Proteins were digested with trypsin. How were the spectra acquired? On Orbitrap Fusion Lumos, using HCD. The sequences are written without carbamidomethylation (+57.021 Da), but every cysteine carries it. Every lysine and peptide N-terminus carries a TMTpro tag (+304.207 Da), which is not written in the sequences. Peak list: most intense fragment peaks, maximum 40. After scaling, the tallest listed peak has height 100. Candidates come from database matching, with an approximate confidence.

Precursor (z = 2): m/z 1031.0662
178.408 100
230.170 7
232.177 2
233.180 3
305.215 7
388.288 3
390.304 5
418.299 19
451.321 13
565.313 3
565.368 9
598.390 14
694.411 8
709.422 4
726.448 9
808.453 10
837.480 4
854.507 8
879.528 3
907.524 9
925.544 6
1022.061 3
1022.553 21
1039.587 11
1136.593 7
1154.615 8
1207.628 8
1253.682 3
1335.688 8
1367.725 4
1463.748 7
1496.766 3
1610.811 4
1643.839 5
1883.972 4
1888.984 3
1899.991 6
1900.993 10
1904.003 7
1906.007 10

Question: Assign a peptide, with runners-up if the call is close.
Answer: {"LFENVDNAQQFK": "99%"}

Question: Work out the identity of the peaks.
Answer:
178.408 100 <?>
230.170 7 <?>
232.177 2 <?>
233.180 3 <?>
305.215 7 <cleaved tag>
388.288 3 <?>
390.304 5 <a_1>
418.299 19 <b_1>
451.321 13 <y_1>
565.313 3 <?>
565.368 9 <b_2>
598.390 14 <y_2>
694.411 8 <b_3>
709.422 4 <y_3-NH3>
726.448 9 <y_3>
808.453 10 <b_4>
837.480 4 <y_4-NH3>
854.507 8 <y_4>
879.528 3 <a_5>
907.524 9 <b_5>
925.544 6 <y_5>
1022.061 3 <parent-H2O(2+)>
1022.553 21 <b_6>
1039.587 11 <y_6>
1136.593 7 <b_7>
1154.615 8 <y_7>
1207.628 8 <b_8>
1253.682 3 <y_8>
1335.688 8 <b_9>
1367.725 4 <y_9>
1463.748 7 <b_10>
1496.766 3 <y_10>
1610.811 4 <b_11>
1643.839 5 <y_11>
1883.972 4 <?>
1888.984 3 <?>
1899.991 6 <?>
1900.993 10 <?>
1904.003 7 <?>
1906.007 10 <?>

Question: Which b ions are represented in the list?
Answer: b1, b2, b3, b4, b5, b6, b7, b8, b9, b10 and b11.

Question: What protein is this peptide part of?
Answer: Heme oxygenase 2 (HMOX2, P30519), residues 188 to 199.